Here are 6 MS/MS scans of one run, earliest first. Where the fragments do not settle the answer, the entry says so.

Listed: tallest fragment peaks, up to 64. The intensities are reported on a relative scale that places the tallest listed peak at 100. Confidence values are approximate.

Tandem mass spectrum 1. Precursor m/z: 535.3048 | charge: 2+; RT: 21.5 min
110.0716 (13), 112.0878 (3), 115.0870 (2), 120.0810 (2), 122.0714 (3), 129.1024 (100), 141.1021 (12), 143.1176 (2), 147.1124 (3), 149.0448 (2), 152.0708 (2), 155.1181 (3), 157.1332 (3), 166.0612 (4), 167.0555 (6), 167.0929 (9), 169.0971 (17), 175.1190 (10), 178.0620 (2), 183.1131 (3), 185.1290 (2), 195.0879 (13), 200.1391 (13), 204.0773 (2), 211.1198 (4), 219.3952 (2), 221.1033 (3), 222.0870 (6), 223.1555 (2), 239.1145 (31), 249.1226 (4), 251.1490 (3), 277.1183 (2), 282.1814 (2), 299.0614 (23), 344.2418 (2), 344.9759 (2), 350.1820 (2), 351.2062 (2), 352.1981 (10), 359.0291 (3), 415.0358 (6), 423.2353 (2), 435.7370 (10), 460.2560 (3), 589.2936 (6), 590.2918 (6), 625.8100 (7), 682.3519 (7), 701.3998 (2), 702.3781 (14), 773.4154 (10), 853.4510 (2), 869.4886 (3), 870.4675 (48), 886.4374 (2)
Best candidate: AKPALED(+57.02)LR [0.60]; else AKPALE(+57.02)DLR [0.15]
Positional isomers that this scan does not fully resolve.
Matched peaks under the best match:
110.0716 13 ?
112.0878 3 Imm-R-NH3
115.0870 2 ?
120.0810 2 ?
122.0714 3 ?
129.1024 100 ?
141.1021 12 ?
143.1176 2 ?
147.1124 3 ?
149.0448 2 ?
152.0708 2 ?
155.1181 3 ?
157.1332 3 ?
166.0612 4 ?
167.0555 6 ?
167.0929 9 ?
169.0971 17 ?
175.1190 10 y1
178.0620 2 ?
183.1131 3 b2-NH3
185.1290 2 ?
195.0879 13 ?
200.1391 13 b2
204.0773 2 ?
211.1198 4 ?
219.3952 2 ?
221.1033 3 ?
222.0870 6 ?
223.1555 2 ?
239.1145 31 ?
249.1226 4 ?
251.1490 3 ?
277.1183 2 ?
282.1814 2 int PAL
299.0614 23 ?
344.2418 2 ?
344.9759 2 ?
350.1820 2 ?
351.2062 2 b4-NH3
352.1981 10 ?
359.0291 3 ?
415.0358 6 ?
423.2353 2 ?
435.7370 10 y7++
460.2560 3 y3
589.2936 6 y4
590.2918 6 ?
625.8100 7 ?
682.3519 7 ?
701.3998 2 ?
702.3781 14 y5
773.4154 10 y6
853.4510 2 ?
869.4886 3 ?
870.4675 48 y7
886.4374 2 ?

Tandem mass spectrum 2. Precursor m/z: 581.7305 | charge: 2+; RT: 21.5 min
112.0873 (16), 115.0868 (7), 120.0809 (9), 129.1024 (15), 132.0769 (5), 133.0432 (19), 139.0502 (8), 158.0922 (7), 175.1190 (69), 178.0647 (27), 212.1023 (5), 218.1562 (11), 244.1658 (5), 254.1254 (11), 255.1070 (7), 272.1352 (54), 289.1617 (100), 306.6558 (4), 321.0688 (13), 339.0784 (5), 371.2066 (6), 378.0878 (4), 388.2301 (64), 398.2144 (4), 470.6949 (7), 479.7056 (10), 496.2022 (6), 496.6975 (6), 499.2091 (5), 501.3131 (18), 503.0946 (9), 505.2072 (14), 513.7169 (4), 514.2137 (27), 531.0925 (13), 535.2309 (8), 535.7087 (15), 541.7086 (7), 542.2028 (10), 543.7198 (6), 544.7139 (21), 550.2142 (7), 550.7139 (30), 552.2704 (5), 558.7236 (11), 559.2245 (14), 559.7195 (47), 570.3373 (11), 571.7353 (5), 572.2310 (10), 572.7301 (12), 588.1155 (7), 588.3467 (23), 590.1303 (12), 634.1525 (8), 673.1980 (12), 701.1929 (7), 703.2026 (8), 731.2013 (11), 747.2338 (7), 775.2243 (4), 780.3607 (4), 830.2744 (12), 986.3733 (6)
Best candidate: C(+57.02)C(+57.02)TESLVNR and an aluminium ion in place of three protons (+23.958 Da), position not fixed by the fragments [0.90]
Matched peaks:
112.0873 16 Imm-R-NH3
115.0868 7 ?
120.0809 9 ?
129.1024 15 ?
132.0769 5 ?
133.0432 19 a1
139.0502 8 ?
158.0922 7 y1-NH3
175.1190 69 y1
178.0647 27 ?
212.1023 5 ?
218.1562 11 ?
244.1658 5 ?
254.1254 11 ?
255.1070 7 ?
272.1352 54 y2-NH3
289.1617 100 y2
306.6558 4 ?
321.0688 13 b2
339.0784 5 ?
371.2066 6 y3-NH3
378.0878 4 ?
388.2301 64 y3
398.2144 4 ?
470.6949 7 ?
479.7056 10 ?
496.2022 6 ?
496.6975 6 ?
499.2091 5 ?
501.3131 18 y4
503.0946 9 ?
505.2072 14 ?
513.7169 4 ?
514.2137 27 ?
531.0925 13 ?
535.2309 8 ?
535.7087 15 ?
541.7086 7 ?
542.2028 10 ?
543.7198 6 ?
544.7139 21 ?
550.2142 7 ?
550.7139 30 ?
552.2704 5 ?
558.7236 11 ?
559.2245 14 ?
559.7195 47 ?
570.3373 11 y5-H2O
571.7353 5 ?
572.2310 10 ?
572.7301 12 precursor-H2O++
588.1155 7 ?
588.3467 23 y5
590.1303 12 ?
634.1525 8 ?
673.1980 12 ?
701.1929 7 ?
703.2026 8 ?
731.2013 11 ?
747.2338 7 ?
775.2243 4 ?
780.3607 4 ?
830.2744 12 ?
986.3733 6 ?

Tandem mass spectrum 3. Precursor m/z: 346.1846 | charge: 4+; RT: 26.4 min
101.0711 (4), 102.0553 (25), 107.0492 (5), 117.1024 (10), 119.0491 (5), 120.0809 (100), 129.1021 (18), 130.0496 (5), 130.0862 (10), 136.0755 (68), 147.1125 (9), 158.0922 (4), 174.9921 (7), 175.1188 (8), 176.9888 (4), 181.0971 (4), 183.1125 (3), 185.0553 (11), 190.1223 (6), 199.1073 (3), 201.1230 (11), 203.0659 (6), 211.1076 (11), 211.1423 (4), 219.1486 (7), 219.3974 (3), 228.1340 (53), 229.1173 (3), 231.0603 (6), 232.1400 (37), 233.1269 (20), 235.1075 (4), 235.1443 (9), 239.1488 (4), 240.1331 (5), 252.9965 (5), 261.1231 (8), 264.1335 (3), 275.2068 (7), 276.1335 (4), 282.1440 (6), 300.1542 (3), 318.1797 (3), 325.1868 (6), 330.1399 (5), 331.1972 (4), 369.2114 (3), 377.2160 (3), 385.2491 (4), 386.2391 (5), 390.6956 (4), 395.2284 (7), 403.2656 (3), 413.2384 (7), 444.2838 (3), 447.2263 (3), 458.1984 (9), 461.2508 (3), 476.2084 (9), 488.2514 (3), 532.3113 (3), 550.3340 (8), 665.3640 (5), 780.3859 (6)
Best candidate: VQPYLDDFQKK as its M+1 isotope [0.99]
Calculated mass: 1379.7085 Da
Matched peaks:
101.0711 4 Imm-Q
102.0553 25 ?
107.0492 5 ?
117.1024 10 ?
119.0491 5 ?
120.0809 100 Imm-F
129.1021 18 y1-H2O
130.0496 5 ?
130.0862 10 y1-NH3
136.0755 68 Imm-Y
147.1125 9 y1
158.0922 4 ?
174.9921 7 ?
175.1188 8 ?
176.9888 4 ?
181.0971 4 ?
183.1125 3 ?
185.0553 11 ?
190.1223 6 ?
199.1073 3 ?
201.1230 11 int LD-CO
203.0659 6 int DD-CO
211.1076 11 b2-NH3
211.1423 4 ?
219.1486 7 ?
219.3974 3 ?
228.1340 53 b2
229.1173 3 int LD
231.0603 6 int DD
232.1400 37 ?
233.1269 20 int PY-CO
235.1075 4 ?
235.1443 9 ?
239.1488 4 ?
240.1331 5 ?
252.9965 5 ?
261.1231 8 int PY
264.1335 3 ?
275.2068 7 y2
276.1335 4 int FQ
282.1440 6 ?
300.1542 3 ?
318.1797 3 ?
325.1868 6 b3
330.1399 5 ?
331.1972 4 ?
369.2114 3 ?
377.2160 3 ?
385.2491 4 ?
386.2391 5 y3-NH3
390.6956 4 y6++
395.2284 7 ?
403.2656 3 y3
413.2384 7 ?
444.2838 3 ?
447.2263 3 ?
458.1984 9 ?
461.2508 3 ?
476.2084 9 ?
488.2514 3 b4
532.3113 3 ?
550.3340 8 y4
665.3640 5 y5
780.3859 6 y6

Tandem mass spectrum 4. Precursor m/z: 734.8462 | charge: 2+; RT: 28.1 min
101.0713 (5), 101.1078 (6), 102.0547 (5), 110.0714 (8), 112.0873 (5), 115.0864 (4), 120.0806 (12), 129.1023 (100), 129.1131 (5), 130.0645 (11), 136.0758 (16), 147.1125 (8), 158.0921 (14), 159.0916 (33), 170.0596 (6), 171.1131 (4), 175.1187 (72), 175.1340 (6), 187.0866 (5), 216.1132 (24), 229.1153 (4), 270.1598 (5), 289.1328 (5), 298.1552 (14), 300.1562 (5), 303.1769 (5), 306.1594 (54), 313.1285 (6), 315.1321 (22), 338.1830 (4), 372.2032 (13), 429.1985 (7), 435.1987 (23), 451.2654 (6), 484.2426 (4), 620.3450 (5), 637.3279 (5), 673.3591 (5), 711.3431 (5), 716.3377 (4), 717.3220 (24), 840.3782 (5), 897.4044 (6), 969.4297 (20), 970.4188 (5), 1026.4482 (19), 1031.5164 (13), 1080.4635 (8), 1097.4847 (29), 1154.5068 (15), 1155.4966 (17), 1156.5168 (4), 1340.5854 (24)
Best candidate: KWQEE(+57.02)MELYR [0.25]; else KWQEEME(+57.02)LYR [0.15]; else KWQE(+57.02)EMELYR [0.10]
Positional isomers that this scan does not fully resolve.
Matched peaks under the best match:
101.0713 5 Imm-Q
101.1078 6 a1
102.0547 5 Imm-E
110.0714 8 ?
112.0873 5 Imm-R-NH3
115.0864 4 ?
120.0806 12 ?
129.1023 100 ?
129.1131 5 Imm-R
130.0645 11 ?
136.0758 16 Imm-Y
147.1125 8 ?
158.0921 14 y1-NH3
159.0916 33 Imm-W
170.0596 6 ?
171.1131 4 ?
175.1187 72 y1
175.1340 6 ?
187.0866 5 ?
216.1132 24 ?
229.1153 4 ?
270.1598 5 ?
289.1328 5 ?
298.1552 14 b2-NH3
300.1562 5 ?
303.1769 5 ?
306.1594 54 ?
313.1285 6 ?
315.1321 22 ?
338.1830 4 y2
372.2032 13 ?
429.1985 7 ?
435.1987 23 ?
451.2654 6 y3
484.2426 4 ?
620.3450 5 ?
637.3279 5 ?
673.3591 5 ?
711.3431 5 y5
716.3377 4 ?
717.3220 24 ?
840.3782 5 ?
897.4044 6 y6
969.4297 20 ?
970.4188 5 ?
1026.4482 19 y7
1031.5164 13 ?
1080.4635 8 ?
1097.4847 29 ?
1154.5068 15 y8
1155.4966 17 ?
1156.5168 4 ?
1340.5854 24 y9

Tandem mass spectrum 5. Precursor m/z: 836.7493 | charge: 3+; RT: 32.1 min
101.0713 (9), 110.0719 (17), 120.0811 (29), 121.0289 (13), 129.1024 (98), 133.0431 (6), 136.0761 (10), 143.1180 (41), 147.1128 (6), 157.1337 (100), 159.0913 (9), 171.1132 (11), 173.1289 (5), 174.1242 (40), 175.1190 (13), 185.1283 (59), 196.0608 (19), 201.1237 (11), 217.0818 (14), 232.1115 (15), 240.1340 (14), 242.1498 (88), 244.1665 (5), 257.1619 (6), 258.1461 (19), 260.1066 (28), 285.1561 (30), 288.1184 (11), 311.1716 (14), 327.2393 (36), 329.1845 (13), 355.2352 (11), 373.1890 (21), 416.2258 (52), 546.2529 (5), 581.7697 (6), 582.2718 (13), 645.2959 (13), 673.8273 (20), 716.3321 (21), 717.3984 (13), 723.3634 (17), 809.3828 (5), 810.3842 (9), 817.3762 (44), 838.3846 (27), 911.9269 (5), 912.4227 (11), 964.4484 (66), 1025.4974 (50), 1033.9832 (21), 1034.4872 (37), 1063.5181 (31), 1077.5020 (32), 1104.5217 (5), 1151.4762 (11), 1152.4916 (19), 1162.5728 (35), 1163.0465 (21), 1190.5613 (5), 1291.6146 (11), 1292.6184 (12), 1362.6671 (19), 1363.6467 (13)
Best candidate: ALGISPFH(+57.02)EHAEVVFTANDSGPR [0.30]; else ALGISPFHEH(+57.02)AEVVFTANDSGPR [0.30]; else ALGISPFHE(+57.02)HAEVVFTANDSGPR [0.15]
Positional isomers that this scan does not fully resolve.
Matched peaks under the best match:
101.0713 9 ?
110.0719 17 Imm-H
120.0811 29 Imm-F
121.0289 13 ?
129.1024 98 ?
133.0431 6 ?
136.0761 10 ?
143.1180 41 int LG-CO
147.1128 6 ?
157.1337 100 a2
159.0913 9 ?
171.1132 11 int LG
173.1289 5 int IS-CO
174.1242 40 ?
175.1190 13 y1
185.1283 59 b2
196.0608 19 ?
201.1237 11 int IS
217.0818 14 ?
232.1115 15 ?
240.1340 14 int GIS-H2O
242.1498 88 b3
244.1665 5 ?
257.1619 6 ?
258.1461 19 int GIS
260.1066 28 ?
285.1561 30 ?
288.1184 11 ?
311.1716 14 ?
327.2393 36 a4
329.1845 13 ?
355.2352 11 b4
373.1890 21 ?
416.2258 52 y4
546.2529 5 ?
581.7697 6 ?
582.2718 13 ?
645.2959 13 y6
673.8273 20 b12++
716.3321 21 y7
717.3984 13 ?
723.3634 17 b13++
809.3828 5 ?
810.3842 9 ?
817.3762 44 y8
838.3846 27 ?
911.9269 5 y16++
912.4227 11 y16++ iso1
964.4484 66 y9
1025.4974 50 ?
1033.9832 21 y18++
1034.4872 37 y18++ iso1
1063.5181 31 y10
1077.5020 32 y19++
1104.5217 5 ?
1151.4762 11 ?
1152.4916 19 ?
1162.5728 35 ?
1163.0465 21 ?
1190.5613 5 ?
1291.6146 11 ?
1292.6184 12 ?
1362.6671 19 y13
1363.6467 13 ?

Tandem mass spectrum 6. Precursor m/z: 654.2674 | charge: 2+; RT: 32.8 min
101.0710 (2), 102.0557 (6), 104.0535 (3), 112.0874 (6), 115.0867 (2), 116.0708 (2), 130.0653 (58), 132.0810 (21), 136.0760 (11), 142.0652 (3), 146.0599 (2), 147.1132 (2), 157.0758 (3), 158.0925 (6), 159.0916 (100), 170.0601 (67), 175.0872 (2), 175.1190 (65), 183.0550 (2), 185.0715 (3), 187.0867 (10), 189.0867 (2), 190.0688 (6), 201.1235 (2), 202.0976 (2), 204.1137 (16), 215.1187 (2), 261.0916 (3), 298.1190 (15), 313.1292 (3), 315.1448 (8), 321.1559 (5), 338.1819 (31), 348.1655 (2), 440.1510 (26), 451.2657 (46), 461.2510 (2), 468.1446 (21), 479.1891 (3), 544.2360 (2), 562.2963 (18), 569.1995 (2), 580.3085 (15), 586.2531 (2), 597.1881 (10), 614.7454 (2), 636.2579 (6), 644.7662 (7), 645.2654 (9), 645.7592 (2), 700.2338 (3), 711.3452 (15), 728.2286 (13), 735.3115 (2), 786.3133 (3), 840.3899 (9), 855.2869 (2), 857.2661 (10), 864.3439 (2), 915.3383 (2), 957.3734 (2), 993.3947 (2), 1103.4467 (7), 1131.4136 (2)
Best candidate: WQEEMELYR plus an aluminium ion in place of three protons (+23.958 Da), site not determined [0.90]
Matched peaks:
101.0710 2 Imm-Q
102.0557 6 Imm-E
104.0535 3 Imm-M
112.0874 6 Imm-R-NH3
115.0867 2 ?
116.0708 2 ?
130.0653 58 ?
132.0810 21 ?
136.0760 11 Imm-Y
142.0652 3 ?
146.0599 2 ?
147.1132 2 ?
157.0758 3 ?
158.0925 6 y1-NH3
159.0916 100 Imm-W
170.0601 67 ?
175.0872 2 ?
175.1190 65 y1
183.0550 2 ?
185.0715 3 ?
187.0867 10 ?
189.0867 2 ?
190.0688 6 ?
201.1235 2 ?
202.0976 2 ?
204.1137 16 ?
215.1187 2 ?
261.0916 3 int EM
298.1190 15 b2-NH3
313.1292 3 ?
315.1448 8 b2
321.1559 5 y2-NH3
338.1819 31 y2
348.1655 2 ?
440.1510 26 a3
451.2657 46 y3
461.2510 2 ?
468.1446 21 b3
479.1891 3 ?
544.2360 2 ?
562.2963 18 y4-H2O
569.1995 2 ?
580.3085 15 y4
586.2531 2 ?
597.1881 10 b4
614.7454 2 ?
636.2579 6 ?
644.7662 7 ?
645.2654 9 precursor-H2O++
645.7592 2 precursor-NH3++
700.2338 3 a5
711.3452 15 y5
728.2286 13 b5
735.3115 2 ?
786.3133 3 ?
840.3899 9 y6
855.2869 2 ?
857.2661 10 b6
864.3439 2 ?
915.3383 2 ?
957.3734 2 ?
993.3947 2 y7
1103.4467 7 y8-H2O
1131.4136 2 ?

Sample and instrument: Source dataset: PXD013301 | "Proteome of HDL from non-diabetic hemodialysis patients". The sample originates from Homo sapiens. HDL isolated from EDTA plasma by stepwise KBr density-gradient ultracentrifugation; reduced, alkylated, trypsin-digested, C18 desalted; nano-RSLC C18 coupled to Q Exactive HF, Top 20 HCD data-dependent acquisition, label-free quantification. Conditions of this sample: material: HDL from plasma; clinical group: hemodialysis, non-diabetic. Proteolytic enzyme: trypsin.